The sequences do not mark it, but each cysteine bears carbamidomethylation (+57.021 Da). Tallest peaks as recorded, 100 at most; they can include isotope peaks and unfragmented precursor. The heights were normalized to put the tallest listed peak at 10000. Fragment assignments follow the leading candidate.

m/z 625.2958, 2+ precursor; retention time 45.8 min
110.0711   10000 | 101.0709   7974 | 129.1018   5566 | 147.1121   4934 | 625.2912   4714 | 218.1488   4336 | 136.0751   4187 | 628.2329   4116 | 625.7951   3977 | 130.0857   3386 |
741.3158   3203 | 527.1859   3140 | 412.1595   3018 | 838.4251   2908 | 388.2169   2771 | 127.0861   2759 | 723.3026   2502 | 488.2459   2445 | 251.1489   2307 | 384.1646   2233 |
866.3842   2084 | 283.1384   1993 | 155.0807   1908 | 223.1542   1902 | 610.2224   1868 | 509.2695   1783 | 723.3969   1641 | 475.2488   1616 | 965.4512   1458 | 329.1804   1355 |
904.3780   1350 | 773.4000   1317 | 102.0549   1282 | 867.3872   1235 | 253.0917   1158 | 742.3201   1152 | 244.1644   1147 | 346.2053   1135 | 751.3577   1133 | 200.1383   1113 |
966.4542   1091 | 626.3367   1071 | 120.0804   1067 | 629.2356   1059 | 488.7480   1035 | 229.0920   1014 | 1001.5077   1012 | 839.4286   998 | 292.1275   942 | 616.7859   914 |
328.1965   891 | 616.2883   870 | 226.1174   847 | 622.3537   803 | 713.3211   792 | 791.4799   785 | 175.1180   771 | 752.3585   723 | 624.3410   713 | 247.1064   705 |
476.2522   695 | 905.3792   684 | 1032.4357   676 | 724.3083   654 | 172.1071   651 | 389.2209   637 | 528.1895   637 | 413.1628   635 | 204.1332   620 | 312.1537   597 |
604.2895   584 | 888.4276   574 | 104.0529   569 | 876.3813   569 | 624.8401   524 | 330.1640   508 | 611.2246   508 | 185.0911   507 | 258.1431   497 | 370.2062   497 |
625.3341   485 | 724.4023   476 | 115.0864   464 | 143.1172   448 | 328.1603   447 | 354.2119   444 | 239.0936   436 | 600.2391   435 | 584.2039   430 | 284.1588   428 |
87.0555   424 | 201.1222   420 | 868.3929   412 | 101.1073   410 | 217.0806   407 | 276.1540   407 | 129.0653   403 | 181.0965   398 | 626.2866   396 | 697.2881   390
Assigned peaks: {"147.11": "y1 +K", "218.15": "y2 +A", "346.21": "y3 +Q", "509.27": "y4 +Y", "622.35": "y5 +L", "723.40": "y6 +T", "838.43": "y7 +D", "488.25": "y8(2+) +H", "412.16": "b3 +[-17.0265]-QYH", "527.19": "b4 +D", "628.23": "b5 +T", "741.32": "b6 +L", "904.38": "b7 +Y", "1032.44": "b8 +Q", "129.10": "y1-18", "130.09": "y1-17", "200.14": "y2-18", "201.12": "y2-17", "328.20": "y3-18", "329.18": "y3-17", "610.22": "b5-18", "723.30": "b6-18", "247.11": "a2", "384.16": "a3", "600.24": "a5", "713.32": "a6", "876.38": "a7", "616.29": "prec-18(2+)", "616.79": "prec-17(2+)", "625.29": "prec(2+)", "217.08": "int. DT", "253.09": "int. HD", "292.13": "int. YQ", "312.15": "int. DTL-18", "330.16": "int. DTL", "101.07": "imm(Q)", "101.11": "imm(K)", "110.07": "imm(H)", "136.08": "imm(Y)", "413.16": "b3 isotope", "488.75": "y8(2+) isotope", "528.19": "b4 isotope", "611.22": "b5-18 isotope", "625.80": "prec(2+) isotope", "629.24": "b5 isotope", "724.31": "b6-18 isotope", "724.40": "y6 isotope", "742.32": "b6 isotope", "839.43": "y7 isotope", "905.38": "b7 isotope"}
Match: [-17.0265]-QYHDTLYQAK [0.99]
Modified residues: cyclisation to pyroglutamate on the N-terminus; Theoretical neutral mass: 1248.5775 Da; Precursor error: -0.4 ppm; Bond coverage: 8 of 9; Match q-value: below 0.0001; From protein: IQ motif containing GTPase activating protein 1 (IQGAP1, A0A671W2W0); Protein positions: 351-360; Organism: Sparus aurata; Residues whose order the peaks leave open: Q1-Y2

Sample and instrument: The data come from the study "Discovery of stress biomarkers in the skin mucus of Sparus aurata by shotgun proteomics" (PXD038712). The origin of the sample is Sparus aurata. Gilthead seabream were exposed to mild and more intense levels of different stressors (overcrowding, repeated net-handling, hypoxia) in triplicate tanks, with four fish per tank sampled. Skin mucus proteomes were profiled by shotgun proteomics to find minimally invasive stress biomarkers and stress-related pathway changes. Sample conditions: material: skin mucus; treatment: hypoxia. Digestion: trypsin. MS instrument: Q Exactive.